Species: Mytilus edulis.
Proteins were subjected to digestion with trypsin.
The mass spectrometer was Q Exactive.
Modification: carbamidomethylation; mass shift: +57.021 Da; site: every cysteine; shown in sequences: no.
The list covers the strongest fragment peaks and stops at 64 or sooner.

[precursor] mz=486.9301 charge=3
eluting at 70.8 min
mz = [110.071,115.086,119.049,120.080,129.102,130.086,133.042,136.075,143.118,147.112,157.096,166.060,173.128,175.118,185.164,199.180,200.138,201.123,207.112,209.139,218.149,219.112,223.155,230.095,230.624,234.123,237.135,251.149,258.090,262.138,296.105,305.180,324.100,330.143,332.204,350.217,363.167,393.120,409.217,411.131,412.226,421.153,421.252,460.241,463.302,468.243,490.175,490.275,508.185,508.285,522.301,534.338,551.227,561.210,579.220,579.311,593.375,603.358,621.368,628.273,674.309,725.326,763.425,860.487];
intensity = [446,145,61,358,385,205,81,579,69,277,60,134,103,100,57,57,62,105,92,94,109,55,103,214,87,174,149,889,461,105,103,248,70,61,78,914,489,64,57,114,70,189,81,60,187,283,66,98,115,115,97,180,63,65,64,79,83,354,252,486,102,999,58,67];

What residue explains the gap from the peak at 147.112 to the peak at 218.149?
The residue mass of alanine (A) is 71.037, which matches the gap of 71.037.

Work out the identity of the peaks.
ion	m/z
Imm-H	110.071
y1-H2O	129.102
y1-NH3	130.086
Imm-C(cam)	133.042
Imm-Y	136.075
y1	147.112
y2-H2O	200.138
y2-NH3	201.123
internal HV-CO	209.139
y2	218.149
a2	223.155
internal PC-CO	230.095
internal HV	237.135
b2	251.149
internal PC	258.090
internal CY-CO	296.105
y3	305.180
internal CY	324.100
b3-H2O	332.204
b3	350.217
y6^2	363.167
internal CYS-H2O	393.120
internal CYS	411.131
internal PCY	421.153
internal HVIA	421.252
b4	463.302
y4	468.243
internal PCYS	508.185
b5	534.338
internal PCYSA	579.220
a6	593.375
b6-H2O	603.358
b6	621.368
y5	628.273
y6	725.326

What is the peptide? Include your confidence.
LHVIASLPCYSAK
Est. probability: 0.99
Close rivals: none close